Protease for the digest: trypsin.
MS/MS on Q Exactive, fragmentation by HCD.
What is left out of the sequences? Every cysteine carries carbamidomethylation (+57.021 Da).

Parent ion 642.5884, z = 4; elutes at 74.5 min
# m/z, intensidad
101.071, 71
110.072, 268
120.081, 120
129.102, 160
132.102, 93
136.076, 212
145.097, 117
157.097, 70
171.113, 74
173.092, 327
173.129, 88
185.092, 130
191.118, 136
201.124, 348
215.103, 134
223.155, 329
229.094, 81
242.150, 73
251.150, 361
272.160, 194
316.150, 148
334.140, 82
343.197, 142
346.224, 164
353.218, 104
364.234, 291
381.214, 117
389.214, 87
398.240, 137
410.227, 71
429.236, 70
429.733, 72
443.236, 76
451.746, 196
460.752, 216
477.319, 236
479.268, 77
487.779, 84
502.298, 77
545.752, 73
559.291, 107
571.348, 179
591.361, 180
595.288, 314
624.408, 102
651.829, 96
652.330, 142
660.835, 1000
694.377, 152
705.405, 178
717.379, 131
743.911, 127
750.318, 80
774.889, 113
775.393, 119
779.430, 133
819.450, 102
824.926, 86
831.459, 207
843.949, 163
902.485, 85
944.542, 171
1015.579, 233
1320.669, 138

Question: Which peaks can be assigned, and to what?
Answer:
y1 +I: 132.102
y5: 571.348
y11: 1320.669
y11 2+: 660.835
y12 2+ +I: 717.379
y13 2+ +D: 774.889
b2 +HI: 251.150
b3 +L: 364.234
b4 +I: 477.319
b5 +N: 591.361
b6 +N: 705.405
b7 +N: 819.450
b7 2+: 410.227
b8 2+ +T: 460.752
y11-H2O 2+: 651.829
y11-NH3 2+: 652.330
b3-H2O: 346.224
b8-H2O: 902.485
b8-H2O 2+: 451.746
b10-NH3 2+: 559.291
a2: 223.155
internal PS-CO: 157.097
internal TV-CO: 173.129
internal PS: 185.092
internal TV: 201.124
internal VD: 215.103
internal NN: 229.094
internal TVD: 316.150
internal KDV: 343.197
internal TVDI: 429.236
imm H: 110.072
imm Y: 136.076
y13 2+ iso1: 775.393

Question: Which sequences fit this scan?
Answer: HILINNNTVDIPSYNCKPKDVI
ID confidence: 99%
Close rivals: none